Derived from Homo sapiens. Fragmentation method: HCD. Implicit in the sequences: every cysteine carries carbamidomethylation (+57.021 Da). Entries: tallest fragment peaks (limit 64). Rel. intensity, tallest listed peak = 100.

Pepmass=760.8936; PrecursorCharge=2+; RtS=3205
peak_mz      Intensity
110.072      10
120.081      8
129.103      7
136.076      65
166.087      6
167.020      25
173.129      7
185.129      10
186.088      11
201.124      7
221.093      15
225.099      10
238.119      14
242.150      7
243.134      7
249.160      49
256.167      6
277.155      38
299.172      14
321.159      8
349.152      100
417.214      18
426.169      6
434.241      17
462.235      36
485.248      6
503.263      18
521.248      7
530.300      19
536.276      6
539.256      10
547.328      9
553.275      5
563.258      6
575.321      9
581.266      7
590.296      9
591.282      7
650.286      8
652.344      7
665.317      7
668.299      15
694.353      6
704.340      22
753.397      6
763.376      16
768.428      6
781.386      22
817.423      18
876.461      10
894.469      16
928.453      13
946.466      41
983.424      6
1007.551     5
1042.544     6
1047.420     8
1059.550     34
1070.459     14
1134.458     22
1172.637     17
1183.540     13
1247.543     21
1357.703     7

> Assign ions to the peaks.
y1 +F (166.09) | y4 +HSL (503.26) | y5 +S (590.30) | y6 +N (704.34) | y7 +I (817.42) | y8 +E (946.47) | y9 +I (1059.55) | y10 +L (1172.64) | y12 +GQ (1357.70) | b2 +YG (221.09) | b3 +Q (349.15) | b4 +L (462.24) | b5 +I (575.32) | y4-H2O (485.25) | y8-H2O (928.45) | a3 (321.16) | a4 (434.24) | a5 (547.33) | internal SL-CO (173.13) | internal GQ (186.09) | internal SL (201.12) | internal SH (225.10) | internal QL (242.15) | internal IE (243.13) | internal GQL (299.17) | Imm-H (110.07) | Imm-F (120.08) | Imm-Y (136.08)

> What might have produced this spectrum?
YGQLIEINSHSLF
Est. probability: 0.99
Other candidates: none found

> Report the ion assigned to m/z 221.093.
Assignment for m/z 221.093: b2, i.e. the first 2 residues (YG), charge 1+.